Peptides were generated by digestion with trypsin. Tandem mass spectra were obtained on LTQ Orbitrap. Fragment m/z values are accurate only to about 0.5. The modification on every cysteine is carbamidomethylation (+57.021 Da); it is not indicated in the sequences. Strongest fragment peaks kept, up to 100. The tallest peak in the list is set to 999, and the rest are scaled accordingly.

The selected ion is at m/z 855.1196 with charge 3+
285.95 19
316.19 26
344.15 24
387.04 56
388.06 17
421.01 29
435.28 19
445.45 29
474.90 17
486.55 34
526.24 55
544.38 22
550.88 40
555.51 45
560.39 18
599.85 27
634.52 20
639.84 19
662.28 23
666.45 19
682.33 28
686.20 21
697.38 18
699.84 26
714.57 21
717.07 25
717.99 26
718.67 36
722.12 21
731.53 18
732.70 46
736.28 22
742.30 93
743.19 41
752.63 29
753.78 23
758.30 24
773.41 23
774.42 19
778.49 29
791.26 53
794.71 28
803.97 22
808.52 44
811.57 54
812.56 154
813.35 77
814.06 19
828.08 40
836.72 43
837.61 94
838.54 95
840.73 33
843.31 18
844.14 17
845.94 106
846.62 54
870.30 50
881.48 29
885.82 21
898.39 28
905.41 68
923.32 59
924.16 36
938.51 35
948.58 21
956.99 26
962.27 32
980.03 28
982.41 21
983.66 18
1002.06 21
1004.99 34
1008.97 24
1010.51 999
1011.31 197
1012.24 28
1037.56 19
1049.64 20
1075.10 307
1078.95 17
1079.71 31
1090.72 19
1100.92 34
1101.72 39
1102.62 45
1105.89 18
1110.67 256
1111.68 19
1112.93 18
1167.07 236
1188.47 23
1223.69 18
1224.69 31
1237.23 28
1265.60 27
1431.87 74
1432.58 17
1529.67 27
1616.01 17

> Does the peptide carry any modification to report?
Yes. Modification(s): a heavy SILAC label on R10 and a heavy SILAC label on K23.

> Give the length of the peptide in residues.
Its length is 23 residues.

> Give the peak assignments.
555.51 → y5
948.58 → y8
1265.60 → y11
962.27 → y17^2
1010.51 → y18^2
1075.10 → y19^2
1110.67 → y20^2
1167.07 → y21^2
344.15 → b3
544.38 → b5
938.51 → b9
1004.99 → b18^2
526.24 → b5-18
316.19 → a3

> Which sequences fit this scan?
TELAEPIAIR[Label:13C(6)]PTSETVMYPAYAK[Label:13C(6)] (prob. 99%)

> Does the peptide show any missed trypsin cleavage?
No, none.

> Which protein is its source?
Bifunctional glutamate/proline--tRNA ligase (Eprs1, Q8CGC7), residues 1110 to 1132.

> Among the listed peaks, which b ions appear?
b3, b5, b9 and b18.

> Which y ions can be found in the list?
y5, y8, y11, y17, y18, y19, y20 and y21.